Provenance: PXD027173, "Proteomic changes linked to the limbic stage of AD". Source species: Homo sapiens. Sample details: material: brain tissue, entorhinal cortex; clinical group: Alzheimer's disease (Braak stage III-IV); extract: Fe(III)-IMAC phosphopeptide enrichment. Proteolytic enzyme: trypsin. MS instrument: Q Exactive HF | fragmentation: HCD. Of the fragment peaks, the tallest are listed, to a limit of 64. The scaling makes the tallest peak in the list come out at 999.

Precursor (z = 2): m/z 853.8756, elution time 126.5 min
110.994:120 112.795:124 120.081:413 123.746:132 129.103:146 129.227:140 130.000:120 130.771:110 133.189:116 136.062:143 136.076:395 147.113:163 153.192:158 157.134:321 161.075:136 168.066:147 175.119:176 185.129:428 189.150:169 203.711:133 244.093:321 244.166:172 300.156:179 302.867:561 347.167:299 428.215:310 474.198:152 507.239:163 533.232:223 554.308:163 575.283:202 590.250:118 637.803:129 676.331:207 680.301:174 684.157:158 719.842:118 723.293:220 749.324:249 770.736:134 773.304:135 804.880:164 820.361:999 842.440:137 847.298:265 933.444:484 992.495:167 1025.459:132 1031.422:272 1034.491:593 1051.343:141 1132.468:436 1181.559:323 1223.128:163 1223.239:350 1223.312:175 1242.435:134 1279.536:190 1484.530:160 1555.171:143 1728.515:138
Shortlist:
#1 ALDQFTLAS[+79.9663]FGEGDR (prob. 99%)
Error: +1.0 ppm | Bonds covered: 10 of 14 | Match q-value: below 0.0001 | Protein: Protein furry homolog (FRY, Q5TBA9) | Organism: Homo sapiens | Neutral mass: 1705.737 Da | Stretches of unproven order: A1-L2, L7-A8, G11-E12, G13-D14
Ion assignments: 120.081 = imm. F, 157.134 = a2, 175.119 = y1, 185.129 = b2, 244.093 = int. DQ, 300.156 = b3, 347.167 = y3, 428.215 = b4, 533.232 = y5, 575.283 = b5, 676.331 = b6, 680.301 = y6, 749.324 = y7-H3PO4, 804.880 = precursor-H3PO4 2+, 820.361 = y8-H3PO4, 842.440 = b8-H2O, 847.298 = y7, 933.444 = y9-H3PO4, 1031.422 = y9, 1034.491 = y10-H3PO4, 1132.468 = y10, 1181.559 = y11-H3PO4, 1279.536 = y11